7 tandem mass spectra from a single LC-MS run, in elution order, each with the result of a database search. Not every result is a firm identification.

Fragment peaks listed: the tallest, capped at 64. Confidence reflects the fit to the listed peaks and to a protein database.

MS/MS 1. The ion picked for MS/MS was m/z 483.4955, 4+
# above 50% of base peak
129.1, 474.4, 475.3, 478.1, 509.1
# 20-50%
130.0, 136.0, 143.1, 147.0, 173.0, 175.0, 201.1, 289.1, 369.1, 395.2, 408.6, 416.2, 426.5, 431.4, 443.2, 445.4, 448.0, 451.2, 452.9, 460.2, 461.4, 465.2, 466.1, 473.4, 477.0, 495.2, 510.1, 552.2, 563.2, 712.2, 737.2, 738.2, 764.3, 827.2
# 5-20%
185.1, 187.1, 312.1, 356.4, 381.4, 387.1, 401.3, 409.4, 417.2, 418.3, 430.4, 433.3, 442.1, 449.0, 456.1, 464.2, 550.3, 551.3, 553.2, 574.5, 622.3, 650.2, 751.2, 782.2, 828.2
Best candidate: unknown

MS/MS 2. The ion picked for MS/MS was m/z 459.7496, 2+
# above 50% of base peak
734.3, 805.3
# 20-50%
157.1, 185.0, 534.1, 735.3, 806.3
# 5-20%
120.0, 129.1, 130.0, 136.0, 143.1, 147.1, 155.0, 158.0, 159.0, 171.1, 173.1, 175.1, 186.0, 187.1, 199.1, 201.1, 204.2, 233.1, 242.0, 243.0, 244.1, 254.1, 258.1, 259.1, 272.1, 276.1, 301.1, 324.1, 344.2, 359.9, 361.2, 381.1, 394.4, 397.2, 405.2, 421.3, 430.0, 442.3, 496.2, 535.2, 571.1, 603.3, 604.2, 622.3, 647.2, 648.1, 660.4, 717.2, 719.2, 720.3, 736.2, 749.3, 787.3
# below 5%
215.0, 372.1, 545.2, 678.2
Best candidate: IASLEETR (0.99)
PTMs: none | Elemental formula: C38H67N11O15 | Calculated monoisotopic mass: 917.4818 Da | Share of listed intensity explained: 54% | Residues whose order the peaks leave open: none
Peak assignments:
y1 175.1
y2 276.1
y3 405.2
y4 534.1
y5 647.2
y5^2+ 324.1
y6 734.3
y7 805.3
b2 185.0
b3 272.1
y2-H2O 258.1
y7-H2O 787.3
b3-H2O 254.1
b5-H2O 496.2
a2 157.1
y4 isotope 535.2
y5 isotope 648.1
y6 isotope 735.3
y7 isotope 806.3

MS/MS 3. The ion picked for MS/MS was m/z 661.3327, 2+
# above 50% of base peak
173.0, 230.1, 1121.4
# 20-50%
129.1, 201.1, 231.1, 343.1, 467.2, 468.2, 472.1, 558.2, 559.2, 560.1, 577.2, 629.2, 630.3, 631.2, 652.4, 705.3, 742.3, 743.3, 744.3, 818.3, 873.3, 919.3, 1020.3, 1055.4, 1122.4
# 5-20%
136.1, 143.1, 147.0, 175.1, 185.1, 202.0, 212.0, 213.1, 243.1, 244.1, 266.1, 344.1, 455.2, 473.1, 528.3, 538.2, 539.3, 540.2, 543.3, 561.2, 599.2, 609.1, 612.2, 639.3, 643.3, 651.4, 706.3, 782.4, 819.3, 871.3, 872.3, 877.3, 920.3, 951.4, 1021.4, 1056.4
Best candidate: TVTTTIQC[+57.0215]AGNR (0.90)
PTMs: carbamidomethylation on C8 | Elemental formula: C52H92N18O20S | Calculated monoisotopic mass: 1320.6456 Da | Share of listed intensity explained: 33% | Residues whose order the peaks leave open: T1-V2, C8-N11
Peak assignments:
y1 175.1
y5 577.2
y6 705.3
y7 818.3
y8 919.3
y9 1020.3
y10 1121.4
b2 201.1
y5-H2O 559.2
b6-H2O 599.2
a2 173.0
prec-H2O^2+ 652.4
y6 isotope 706.3
y7 isotope 819.3
y8 isotope 920.3
y9 isotope 1021.4
y10 isotope 1122.4

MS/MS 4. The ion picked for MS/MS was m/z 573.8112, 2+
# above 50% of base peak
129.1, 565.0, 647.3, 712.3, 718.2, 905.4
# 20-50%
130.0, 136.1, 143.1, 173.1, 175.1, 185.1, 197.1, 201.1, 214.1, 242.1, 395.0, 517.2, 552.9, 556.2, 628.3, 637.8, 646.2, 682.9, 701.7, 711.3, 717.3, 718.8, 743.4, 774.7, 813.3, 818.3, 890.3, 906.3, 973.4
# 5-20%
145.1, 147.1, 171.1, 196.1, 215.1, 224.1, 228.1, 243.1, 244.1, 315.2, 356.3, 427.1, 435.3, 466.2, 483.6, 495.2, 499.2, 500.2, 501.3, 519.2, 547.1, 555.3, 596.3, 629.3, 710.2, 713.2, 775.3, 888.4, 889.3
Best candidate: QLSTAETQLR (0.95)
PTMs: none | Elemental formula: C47H83N15O18 | Calculated monoisotopic mass: 1145.6041 Da | Share of listed intensity explained: 31% | Residues whose order the peaks leave open: Q1-L2, T7-L9
Peak assignments:
y1 175.1
y4 517.2
y5 646.2
y6 717.3
y7 818.3
y8 905.4
b2 242.1
y4-H2O 499.2
y8-NH3 888.4
b2-H2O 224.1
a2 214.1
prec-H2O^2+ 565.0
y8 isotope 906.3

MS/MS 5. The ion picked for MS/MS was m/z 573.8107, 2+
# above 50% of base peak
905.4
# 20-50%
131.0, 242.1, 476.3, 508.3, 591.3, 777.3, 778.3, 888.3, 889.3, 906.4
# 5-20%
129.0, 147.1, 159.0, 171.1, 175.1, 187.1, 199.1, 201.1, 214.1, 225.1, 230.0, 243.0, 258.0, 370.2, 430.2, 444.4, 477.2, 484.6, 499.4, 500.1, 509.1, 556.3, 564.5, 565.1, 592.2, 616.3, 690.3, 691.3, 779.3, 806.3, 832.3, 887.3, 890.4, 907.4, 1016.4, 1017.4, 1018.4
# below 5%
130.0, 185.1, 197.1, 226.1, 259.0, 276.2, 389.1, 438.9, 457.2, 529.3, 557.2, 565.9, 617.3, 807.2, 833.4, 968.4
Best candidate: LQQSVDSLTR (0.99)
PTMs: none | Elemental formula: C47H83N15O18 | Calculated monoisotopic mass: 1145.6041 Da | Share of listed intensity explained: 61% | Residues whose order the peaks leave open: L1-Q2, S7-L8
Peak assignments:
y1 175.1
y2 276.2
y4 476.3
y5 591.3
y6 690.3
y7 777.3
y8 905.4
b2 242.1
b3 370.2
b4 457.2
b5 556.3
y2-H2O 258.0
y8-H2O 887.3
y8-H2O^2+ 444.4
y9-NH3 1016.4
y9-H2O^2+ 508.3
b2-NH3 225.1
a2 214.1
y4 isotope 477.2
y5 isotope 592.2
y6 isotope 691.3
y7 isotope 778.3
y8 isotope 906.4
y9-NH3 isotope 1017.4

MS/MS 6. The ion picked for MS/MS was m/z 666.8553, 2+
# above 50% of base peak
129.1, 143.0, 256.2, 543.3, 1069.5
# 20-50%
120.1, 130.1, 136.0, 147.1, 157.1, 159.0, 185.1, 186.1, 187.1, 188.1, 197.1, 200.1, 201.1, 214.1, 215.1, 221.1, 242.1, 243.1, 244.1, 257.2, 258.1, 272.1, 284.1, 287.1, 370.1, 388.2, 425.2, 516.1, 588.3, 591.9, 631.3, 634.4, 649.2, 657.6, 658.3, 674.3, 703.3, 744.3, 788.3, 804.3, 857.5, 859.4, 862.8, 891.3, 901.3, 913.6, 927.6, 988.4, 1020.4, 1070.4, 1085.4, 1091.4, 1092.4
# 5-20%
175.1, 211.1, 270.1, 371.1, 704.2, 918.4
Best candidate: QLAESTVENLTK (0.85)
PTMs: none | Elemental formula: C56H97N15O22 | Calculated monoisotopic mass: 1331.6933 Da | Share of listed intensity explained: 20% | Residues whose order the peaks leave open: Q1-L2, V7-L10
Peak assignments:
y1 147.1
y6 703.3
y7 804.3
y8 891.3
y9 1020.4
y10 1091.4
b2 242.1
b10 1085.4
b4-NH3 425.2
a2 214.1
prec-H2O^2+ 657.6
y10 isotope 1092.4

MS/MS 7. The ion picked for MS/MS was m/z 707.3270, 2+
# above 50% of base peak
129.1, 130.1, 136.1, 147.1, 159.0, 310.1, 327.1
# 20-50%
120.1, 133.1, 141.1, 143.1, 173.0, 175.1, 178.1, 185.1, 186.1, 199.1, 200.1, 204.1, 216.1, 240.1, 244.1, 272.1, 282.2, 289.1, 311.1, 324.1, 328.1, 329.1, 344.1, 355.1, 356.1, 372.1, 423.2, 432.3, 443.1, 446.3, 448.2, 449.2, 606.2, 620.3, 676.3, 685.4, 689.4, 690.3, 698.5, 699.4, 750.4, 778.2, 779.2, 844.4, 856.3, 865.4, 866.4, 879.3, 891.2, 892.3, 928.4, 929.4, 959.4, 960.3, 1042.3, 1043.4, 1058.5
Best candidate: no reliable match

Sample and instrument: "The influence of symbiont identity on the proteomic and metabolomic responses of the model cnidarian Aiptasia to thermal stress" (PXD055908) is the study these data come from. The sample was obtained from Exaiptasia diaphana. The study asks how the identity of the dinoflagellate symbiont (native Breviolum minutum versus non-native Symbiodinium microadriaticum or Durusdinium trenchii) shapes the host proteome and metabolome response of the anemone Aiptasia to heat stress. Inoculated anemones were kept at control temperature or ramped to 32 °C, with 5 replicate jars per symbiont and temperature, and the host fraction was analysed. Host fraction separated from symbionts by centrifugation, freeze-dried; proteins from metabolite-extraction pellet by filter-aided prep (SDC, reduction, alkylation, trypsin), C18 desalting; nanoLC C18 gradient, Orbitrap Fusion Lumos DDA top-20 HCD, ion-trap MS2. The proteins had been digested by trypsin. The peptide ions were fragmented by HCD; the mass spectrometer was Orbitrap Fusion Lumos. MS2 resolution: low (0.5 m/z tolerance).